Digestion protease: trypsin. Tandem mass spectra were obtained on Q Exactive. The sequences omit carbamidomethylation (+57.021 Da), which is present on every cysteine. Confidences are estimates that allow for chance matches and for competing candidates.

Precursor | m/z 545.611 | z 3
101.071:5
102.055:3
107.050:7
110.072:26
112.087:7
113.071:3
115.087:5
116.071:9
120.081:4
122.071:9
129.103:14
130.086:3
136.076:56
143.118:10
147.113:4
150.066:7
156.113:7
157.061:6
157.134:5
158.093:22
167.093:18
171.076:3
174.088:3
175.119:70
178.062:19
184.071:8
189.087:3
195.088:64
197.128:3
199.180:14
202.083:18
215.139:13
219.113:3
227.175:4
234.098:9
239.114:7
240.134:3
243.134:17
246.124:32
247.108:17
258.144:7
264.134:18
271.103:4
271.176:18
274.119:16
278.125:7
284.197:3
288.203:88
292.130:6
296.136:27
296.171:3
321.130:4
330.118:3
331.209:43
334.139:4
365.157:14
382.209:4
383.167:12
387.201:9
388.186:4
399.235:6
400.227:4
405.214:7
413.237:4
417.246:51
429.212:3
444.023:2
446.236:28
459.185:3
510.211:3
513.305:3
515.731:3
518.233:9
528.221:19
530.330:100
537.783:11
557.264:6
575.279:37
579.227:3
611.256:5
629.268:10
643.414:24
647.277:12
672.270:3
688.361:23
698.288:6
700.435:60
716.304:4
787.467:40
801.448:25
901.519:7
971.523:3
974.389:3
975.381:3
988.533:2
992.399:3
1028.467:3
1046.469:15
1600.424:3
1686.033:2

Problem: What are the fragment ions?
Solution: 102.055 [imm. E], 110.072 [imm. H], 112.087 [imm. R-NH3], 136.076 [imm. Y], 158.093 [y1-NH3], 167.093 [a2], 171.076 [internal TS-H2O], 174.088 [internal SN-CO], 175.119 [y1], 184.071 [internal SN-H2O], 189.087 [internal TS], 195.088 [b2], 199.180 [internal LL-CO], 202.083 [internal SN], 215.139 [internal LE-CO], 227.175 [internal LL], 239.114 [internal HT], 240.134 [internal SGL-H2O], 243.134 [internal LE], 258.144 [internal SGL], 271.176 [y2-NH3], 278.125 [b3-H2O], 284.197 [internal GLL], 288.203 [y2], 296.136 [b3], 365.157 [b4-H2O], 383.167 [b4], 399.235 [y3-H2O], 413.237 [internal GLLE], 417.246 [y3], 513.305 [y4-NH3], 528.221 [b5-H2O], 530.330 [y4], 629.268 [b6-H2O], 643.414 [y5], 647.277 [b6], 700.435 [y6], 716.304 [b7-H2O], 787.467 [y7], 901.519 [y8], 971.523 [y9-NH3], 974.389 [b10-H2O], 975.381 [b10-NH3], 992.399 [b10]

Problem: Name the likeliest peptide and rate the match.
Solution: GHTSYTSNSGLLELR
ID confidence: very high, 99%

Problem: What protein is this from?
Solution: Aminotransferase (FUT82_14700, A0AAE6IXA7, Treponema phagedenis), residues 60 to 74; it is shared, with other genes numbering 1.

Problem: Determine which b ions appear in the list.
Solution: b2, b3, b4, b6 and b10.